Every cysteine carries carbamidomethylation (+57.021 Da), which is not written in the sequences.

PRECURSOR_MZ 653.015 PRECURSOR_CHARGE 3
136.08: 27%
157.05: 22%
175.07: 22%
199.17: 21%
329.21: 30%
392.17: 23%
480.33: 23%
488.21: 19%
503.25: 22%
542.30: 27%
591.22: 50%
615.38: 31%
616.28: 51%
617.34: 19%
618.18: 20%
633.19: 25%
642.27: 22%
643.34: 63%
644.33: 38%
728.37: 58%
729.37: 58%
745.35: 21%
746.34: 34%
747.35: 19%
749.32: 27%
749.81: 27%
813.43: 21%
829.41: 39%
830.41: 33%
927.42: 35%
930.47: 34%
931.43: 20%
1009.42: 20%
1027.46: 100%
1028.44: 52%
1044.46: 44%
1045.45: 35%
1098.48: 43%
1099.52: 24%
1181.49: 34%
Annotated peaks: [(175.07, "y1 +R"), (329.21, "y3 +GP"), (542.30, "y5 +NV"), (728.37, "y6 +W"), (829.41, "y7 +T"), (1027.46, "y9 +PT"), (1098.48, "y10 +A"), (633.19, "b5"), (746.34, "b6 +I"), (615.38, "b11^2"), (157.05, "y1-18"), (488.21, "b4-17"), (616.28, "b5-17"), (930.47, "y8 or b8"), (1009.42, "b9-18 or y9-18"), (136.08, "imm. Y"), (617.34, "b5-17 M+1"), (747.35, "b6 M+1"), (1028.44, "y9 M+1"), (1099.52, "y10 M+1")]
Putative peptide: INNYQIIAPTTWNVGPR
Match probability: 99%
PTMs: none
Molecular formula: C89H137N25O25
Theoretical neutral mass: 1956.0217 Da
Bonds covered: 9 of 16
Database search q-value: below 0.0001
Species: Trichodesmium erythraeum
Neutral mass: 1956.023 Da
Residues the ladder does not order: I1-Q5, P9-T10, N13-V14, G15-P16

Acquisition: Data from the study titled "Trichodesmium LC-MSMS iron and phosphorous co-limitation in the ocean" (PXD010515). The sample under study is from Trichodesmium erythraeum IMS101. Conditions of this sample: strain: IMS101. Proteins were digested with trypsin. MS used: Orbitrap Fusion. Fragment m/z values are accurate only to about 0.5.